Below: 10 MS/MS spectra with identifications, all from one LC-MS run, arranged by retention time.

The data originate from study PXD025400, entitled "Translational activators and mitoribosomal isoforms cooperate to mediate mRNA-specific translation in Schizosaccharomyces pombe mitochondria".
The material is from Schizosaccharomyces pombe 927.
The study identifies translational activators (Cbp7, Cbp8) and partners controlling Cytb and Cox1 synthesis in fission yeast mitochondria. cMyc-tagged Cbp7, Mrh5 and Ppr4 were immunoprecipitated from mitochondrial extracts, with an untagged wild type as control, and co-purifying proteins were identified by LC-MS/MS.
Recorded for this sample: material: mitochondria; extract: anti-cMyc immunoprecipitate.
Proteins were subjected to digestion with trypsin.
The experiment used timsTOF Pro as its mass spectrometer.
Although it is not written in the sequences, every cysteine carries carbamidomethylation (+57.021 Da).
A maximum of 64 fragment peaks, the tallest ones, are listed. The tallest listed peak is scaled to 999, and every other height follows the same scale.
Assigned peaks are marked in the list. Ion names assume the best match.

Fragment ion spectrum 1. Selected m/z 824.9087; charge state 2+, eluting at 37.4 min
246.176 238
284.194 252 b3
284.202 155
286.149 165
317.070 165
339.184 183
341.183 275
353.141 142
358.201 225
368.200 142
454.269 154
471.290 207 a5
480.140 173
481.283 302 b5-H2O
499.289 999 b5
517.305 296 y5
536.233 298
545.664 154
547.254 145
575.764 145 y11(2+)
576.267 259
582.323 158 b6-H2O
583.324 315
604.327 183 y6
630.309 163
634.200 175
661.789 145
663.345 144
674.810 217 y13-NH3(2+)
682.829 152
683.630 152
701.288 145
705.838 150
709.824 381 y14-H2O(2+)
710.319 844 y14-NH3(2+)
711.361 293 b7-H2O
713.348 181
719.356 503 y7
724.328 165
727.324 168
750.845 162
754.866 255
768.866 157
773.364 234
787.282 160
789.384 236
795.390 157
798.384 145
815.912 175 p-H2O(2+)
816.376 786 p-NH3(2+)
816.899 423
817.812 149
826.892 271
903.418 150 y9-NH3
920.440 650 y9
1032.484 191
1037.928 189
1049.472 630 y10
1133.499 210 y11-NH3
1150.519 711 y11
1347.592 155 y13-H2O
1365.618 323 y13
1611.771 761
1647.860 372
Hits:
- IVANTTENSDSAEAVK (confidence 90%)
Organism: Schizosaccharomyces pombe
Precursor neutral mass: 1647.803 Da

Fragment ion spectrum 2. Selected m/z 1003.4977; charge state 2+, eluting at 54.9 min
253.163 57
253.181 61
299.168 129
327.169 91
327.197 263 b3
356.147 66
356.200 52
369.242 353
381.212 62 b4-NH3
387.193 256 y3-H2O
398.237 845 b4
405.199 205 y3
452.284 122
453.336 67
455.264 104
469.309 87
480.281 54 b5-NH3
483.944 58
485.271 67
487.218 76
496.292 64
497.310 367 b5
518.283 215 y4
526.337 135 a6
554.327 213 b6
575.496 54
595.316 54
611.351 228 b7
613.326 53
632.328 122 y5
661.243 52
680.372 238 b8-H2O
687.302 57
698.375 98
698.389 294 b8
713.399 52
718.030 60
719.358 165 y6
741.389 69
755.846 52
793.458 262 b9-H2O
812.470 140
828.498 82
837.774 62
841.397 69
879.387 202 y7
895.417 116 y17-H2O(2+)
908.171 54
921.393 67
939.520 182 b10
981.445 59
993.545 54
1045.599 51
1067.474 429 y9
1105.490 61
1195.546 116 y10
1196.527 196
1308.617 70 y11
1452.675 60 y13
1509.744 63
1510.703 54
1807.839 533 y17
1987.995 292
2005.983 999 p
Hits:
- VVQAVGGSIQSTCSNIEEK (confidence 99%)
Organism: Schizosaccharomyces pombe
Precursor neutral mass: 2004.981 Da

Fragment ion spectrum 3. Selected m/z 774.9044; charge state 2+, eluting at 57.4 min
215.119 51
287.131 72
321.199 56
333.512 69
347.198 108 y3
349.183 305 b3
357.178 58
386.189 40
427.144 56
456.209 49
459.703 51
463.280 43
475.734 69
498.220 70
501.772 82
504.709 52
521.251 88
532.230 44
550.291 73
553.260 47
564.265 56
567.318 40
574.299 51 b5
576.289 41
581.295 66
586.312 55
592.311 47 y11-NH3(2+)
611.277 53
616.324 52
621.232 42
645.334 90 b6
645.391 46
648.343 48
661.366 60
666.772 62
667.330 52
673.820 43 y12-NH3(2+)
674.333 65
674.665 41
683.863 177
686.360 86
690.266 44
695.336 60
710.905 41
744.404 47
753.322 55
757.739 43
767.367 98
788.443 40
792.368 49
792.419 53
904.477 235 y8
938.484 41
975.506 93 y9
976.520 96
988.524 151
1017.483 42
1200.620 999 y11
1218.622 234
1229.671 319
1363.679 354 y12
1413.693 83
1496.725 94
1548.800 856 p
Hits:
- GKYPQASEILDATR (confidence 90%)
Organism: Schizosaccharomyces pombe
Precursor neutral mass: 1547.794 Da

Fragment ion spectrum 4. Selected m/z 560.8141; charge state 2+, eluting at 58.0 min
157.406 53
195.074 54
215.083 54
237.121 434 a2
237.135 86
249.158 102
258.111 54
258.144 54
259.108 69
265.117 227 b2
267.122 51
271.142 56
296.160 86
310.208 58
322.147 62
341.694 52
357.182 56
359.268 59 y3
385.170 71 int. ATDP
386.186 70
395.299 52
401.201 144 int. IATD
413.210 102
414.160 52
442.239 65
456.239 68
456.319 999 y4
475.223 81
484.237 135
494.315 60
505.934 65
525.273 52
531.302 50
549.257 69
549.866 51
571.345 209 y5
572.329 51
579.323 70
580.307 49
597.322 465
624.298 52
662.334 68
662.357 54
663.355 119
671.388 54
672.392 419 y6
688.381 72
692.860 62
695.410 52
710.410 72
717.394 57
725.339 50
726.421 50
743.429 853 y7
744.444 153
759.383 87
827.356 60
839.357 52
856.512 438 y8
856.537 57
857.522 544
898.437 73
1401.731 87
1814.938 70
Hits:
- TYIATDPVIK (confidence 99%)
Organism: Schizosaccharomyces pombe
Precursor neutral mass: 1119.614 Da

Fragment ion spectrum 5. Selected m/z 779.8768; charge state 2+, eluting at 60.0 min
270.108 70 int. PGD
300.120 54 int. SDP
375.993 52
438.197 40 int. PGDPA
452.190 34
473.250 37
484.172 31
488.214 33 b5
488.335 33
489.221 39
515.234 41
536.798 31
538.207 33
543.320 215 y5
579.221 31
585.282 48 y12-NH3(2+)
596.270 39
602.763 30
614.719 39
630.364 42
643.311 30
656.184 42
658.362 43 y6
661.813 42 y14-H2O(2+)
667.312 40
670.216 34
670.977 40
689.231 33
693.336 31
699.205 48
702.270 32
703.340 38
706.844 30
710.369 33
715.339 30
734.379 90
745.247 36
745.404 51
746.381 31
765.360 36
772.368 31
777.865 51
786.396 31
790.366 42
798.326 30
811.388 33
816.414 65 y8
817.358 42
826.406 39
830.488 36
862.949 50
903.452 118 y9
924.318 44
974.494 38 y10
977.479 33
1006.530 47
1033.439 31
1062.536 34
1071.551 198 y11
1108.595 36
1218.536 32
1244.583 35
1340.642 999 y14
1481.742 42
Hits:
- FAPGDPASASDPIASR (confidence 90%)
Organism: Schizosaccharomyces pombe
Precursor neutral mass: 1557.739 Da

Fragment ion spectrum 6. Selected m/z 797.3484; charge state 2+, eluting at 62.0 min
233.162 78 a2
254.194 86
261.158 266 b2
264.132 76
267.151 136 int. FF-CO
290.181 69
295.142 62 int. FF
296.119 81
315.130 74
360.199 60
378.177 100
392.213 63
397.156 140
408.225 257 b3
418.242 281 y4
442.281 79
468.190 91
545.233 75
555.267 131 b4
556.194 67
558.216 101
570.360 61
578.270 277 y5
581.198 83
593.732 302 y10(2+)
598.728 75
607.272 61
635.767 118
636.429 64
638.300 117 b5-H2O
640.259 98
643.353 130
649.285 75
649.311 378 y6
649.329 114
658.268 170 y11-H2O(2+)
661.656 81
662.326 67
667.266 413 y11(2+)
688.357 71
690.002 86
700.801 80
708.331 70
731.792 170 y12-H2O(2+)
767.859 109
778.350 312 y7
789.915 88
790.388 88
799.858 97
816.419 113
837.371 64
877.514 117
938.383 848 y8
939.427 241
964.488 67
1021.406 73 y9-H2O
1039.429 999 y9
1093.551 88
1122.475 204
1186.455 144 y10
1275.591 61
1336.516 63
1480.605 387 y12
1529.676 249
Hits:
- IFFM(ox)TCEACGSVR (confidence 99%)
Organism: Schizosaccharomyces pombe
Precursor neutral mass: 1592.682 Da

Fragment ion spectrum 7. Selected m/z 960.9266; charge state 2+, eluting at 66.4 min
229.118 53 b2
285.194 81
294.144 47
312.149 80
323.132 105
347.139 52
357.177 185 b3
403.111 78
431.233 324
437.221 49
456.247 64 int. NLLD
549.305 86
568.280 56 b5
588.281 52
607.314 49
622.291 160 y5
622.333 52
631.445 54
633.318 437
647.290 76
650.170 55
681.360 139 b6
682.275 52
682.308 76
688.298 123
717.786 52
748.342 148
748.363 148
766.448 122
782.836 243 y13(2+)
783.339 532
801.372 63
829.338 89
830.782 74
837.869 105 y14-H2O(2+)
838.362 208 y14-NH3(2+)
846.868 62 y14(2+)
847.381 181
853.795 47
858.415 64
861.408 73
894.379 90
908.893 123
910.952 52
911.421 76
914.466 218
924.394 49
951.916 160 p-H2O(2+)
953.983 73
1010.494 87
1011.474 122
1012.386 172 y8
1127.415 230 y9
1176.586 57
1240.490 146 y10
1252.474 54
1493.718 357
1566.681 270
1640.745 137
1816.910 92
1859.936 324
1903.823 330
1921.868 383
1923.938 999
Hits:
- VEQPNLLDDCDGNFER (confidence 90%)
Organism: Schizosaccharomyces pombe
Precursor neutral mass: 1919.839 Da

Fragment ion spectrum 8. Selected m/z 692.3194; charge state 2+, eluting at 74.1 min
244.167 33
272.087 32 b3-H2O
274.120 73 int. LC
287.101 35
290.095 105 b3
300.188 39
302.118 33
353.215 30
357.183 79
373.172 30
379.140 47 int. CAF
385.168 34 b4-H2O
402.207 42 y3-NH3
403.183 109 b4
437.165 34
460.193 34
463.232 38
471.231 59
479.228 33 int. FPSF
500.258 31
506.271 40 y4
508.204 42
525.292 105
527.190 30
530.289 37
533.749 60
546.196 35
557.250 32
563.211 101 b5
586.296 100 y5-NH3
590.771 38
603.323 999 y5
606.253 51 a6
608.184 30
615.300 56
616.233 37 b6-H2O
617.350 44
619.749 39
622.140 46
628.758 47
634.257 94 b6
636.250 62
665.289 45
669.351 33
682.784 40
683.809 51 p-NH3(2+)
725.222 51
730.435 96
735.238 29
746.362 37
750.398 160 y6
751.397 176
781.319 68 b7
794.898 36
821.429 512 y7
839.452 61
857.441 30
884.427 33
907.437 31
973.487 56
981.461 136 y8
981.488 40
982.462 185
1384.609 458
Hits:
- SSDLCAFPSFPR (confidence 99%)
Organism: Schizosaccharomyces pombe
Precursor neutral mass: 1382.624 Da

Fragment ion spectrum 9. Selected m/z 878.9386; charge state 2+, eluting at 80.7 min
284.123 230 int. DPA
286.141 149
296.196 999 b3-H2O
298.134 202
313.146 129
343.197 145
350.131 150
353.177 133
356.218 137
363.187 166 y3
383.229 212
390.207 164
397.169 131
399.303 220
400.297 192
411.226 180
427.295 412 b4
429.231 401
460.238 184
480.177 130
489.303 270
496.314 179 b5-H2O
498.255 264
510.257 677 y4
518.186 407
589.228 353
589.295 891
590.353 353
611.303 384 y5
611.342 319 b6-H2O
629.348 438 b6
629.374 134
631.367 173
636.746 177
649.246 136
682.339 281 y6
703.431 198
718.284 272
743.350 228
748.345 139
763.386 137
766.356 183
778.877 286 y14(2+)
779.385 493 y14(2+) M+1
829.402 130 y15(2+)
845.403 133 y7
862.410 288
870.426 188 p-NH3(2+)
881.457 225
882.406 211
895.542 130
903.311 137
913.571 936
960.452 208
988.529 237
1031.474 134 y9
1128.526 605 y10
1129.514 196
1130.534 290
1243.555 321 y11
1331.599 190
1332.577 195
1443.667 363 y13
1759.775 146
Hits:
- VTILSDPADYATFTDK (confidence 99%)
Organism: Schizosaccharomyces pombe
Precursor neutral mass: 1755.863 Da

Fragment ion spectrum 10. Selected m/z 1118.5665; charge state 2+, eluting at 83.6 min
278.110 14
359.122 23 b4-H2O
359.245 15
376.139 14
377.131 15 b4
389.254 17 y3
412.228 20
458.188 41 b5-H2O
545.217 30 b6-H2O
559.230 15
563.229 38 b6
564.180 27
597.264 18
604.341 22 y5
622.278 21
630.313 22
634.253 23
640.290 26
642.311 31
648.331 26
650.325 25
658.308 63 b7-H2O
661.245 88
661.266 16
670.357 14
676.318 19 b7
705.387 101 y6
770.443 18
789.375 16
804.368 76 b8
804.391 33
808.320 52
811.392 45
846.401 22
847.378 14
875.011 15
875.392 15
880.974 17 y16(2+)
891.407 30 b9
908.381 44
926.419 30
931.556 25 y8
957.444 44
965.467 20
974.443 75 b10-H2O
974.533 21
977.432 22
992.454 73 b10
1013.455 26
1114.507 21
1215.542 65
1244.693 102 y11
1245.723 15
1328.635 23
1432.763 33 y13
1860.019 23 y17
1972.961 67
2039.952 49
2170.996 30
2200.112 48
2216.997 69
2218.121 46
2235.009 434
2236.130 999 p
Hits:
- SSDSVSLQSTPSELITSQLTR (confidence 99%)
Organism: Schizosaccharomyces pombe
Precursor neutral mass: 2235.118 Da